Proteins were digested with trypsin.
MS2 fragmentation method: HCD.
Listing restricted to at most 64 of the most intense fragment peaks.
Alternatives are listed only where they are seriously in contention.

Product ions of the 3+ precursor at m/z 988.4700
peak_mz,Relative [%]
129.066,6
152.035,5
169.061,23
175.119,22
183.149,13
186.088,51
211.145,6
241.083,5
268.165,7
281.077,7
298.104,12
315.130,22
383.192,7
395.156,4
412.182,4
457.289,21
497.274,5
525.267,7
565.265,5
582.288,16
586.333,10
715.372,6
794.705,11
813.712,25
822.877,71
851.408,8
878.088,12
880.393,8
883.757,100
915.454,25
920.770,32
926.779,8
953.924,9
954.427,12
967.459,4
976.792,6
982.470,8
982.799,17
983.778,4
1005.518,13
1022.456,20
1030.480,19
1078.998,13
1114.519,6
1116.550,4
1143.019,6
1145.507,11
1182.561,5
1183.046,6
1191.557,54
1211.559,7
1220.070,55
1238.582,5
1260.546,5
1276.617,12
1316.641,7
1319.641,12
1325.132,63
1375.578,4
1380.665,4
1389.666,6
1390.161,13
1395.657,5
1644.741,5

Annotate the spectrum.
175.119 (y1 +R) | 457.289 (y4 +GPK) | 586.333 (y5 +E) | 715.372 (y6 +E) | 915.454 (y8 +AE) | 1030.480 (y9 +D) | 1145.507 (y10 +D) | 1260.546 (y11 +D) | 1375.578 (y12 +D) | 1644.741 (y14 +LR) | 822.877 (y14^2) | 880.393 (y15^2 +D) | 953.924 (y16^2 +F) | 1022.456 (y17^2 +H) | 1078.998 (y18^2 +L) | 1114.519 (y19^2 +A) | 1143.019 (y20^2 +G) | 1191.557 (y21^2 +P) | 1220.070 (y22^2 +G) | 1276.617 (y23^2 +L) | 1325.132 (y24^2 +P) | 883.757 (y24^3) | 1389.666 (y25^2 +E) | 926.779 (y25^3) | 186.088 (b2 +GQ) | 315.130 (b3 +E) | 412.182 (b4 +P) | 525.267 (b5 +L) | 582.288 (b6 +G) | 1319.641 (b13) | 967.459 (b18^2) | 1182.561 (y21-H2O^2) | 1183.046 (y21-NH3^2) | 1211.559 (y22-NH3^2) | 169.061 (b2-NH3) | 298.104 (b3-NH3) | 395.156 (b4-NH3) | 565.265 (b6-NH3) | 497.274 (a5) | 982.470 (parent-H2O^3) | 982.799 (parent-NH3^3) | 129.066 (internal GA) | 183.149 (internal PL-CO) | 211.145 (internal PL) | 268.165 (internal PLG) | 954.427 (y16^2 iso1) | 1390.161 (y25^2 iso1)

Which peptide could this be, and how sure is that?
GQEPLGPGALHFDLRDDDDAEEEGPKR
Certainty: confident